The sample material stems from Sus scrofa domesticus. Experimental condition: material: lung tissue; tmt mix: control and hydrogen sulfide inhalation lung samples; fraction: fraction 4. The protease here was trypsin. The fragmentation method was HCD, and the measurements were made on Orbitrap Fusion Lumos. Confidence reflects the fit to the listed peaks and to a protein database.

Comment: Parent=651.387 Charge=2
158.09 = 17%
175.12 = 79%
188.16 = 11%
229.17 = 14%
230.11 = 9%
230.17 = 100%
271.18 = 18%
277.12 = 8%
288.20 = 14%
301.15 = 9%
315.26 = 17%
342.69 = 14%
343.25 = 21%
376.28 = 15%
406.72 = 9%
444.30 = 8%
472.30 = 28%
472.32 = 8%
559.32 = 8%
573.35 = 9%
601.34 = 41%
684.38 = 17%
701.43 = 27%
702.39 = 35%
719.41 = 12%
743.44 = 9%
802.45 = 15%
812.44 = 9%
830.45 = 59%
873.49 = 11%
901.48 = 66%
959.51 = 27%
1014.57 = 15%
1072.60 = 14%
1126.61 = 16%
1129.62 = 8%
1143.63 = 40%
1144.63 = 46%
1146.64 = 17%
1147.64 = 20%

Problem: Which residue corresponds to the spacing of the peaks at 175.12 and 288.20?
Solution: Taking the difference yields 113.08, in agreement with leucine or isoleucine (L/I), residue mass 113.08.

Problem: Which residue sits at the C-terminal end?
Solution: Arginine (R).

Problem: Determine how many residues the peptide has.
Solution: 9 amino acid residues.

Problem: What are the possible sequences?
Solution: [TMT6plex]-LEETQALLR
Conf.: very high, 99%

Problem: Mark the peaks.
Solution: 175.12 y1+; 288.20 y2+; 472.32 y4+; 701.43 y6+; 959.51 y8+; 343.25 b1+; 472.30 b2+; 601.34 b3+; 702.39 b4+; 830.45 b5+; 901.48 b6+; 1014.57 b7+; 158.09 y1-NH3+; 271.18 y2-NH3+; 684.38 b4-H2O+; 812.44 b5-H2O+; 315.26 a1+; 444.30 a2+; 573.35 a3+; 802.45 a5+; 873.49 a6+; 230.11 int TQ; 301.15 int TQA; 230.17 tag ion

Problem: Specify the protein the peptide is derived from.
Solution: Dynactin subunit 1 (DCTN1, A0A287B8J2), residues 998 to 1006 (shared; other genes: 4).

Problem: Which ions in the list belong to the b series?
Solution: b1, b2, b3, b4, b5, b6 and b7.

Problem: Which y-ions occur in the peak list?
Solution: y1, y2, y4, y6 and y8.

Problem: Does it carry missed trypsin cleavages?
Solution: Count: 0.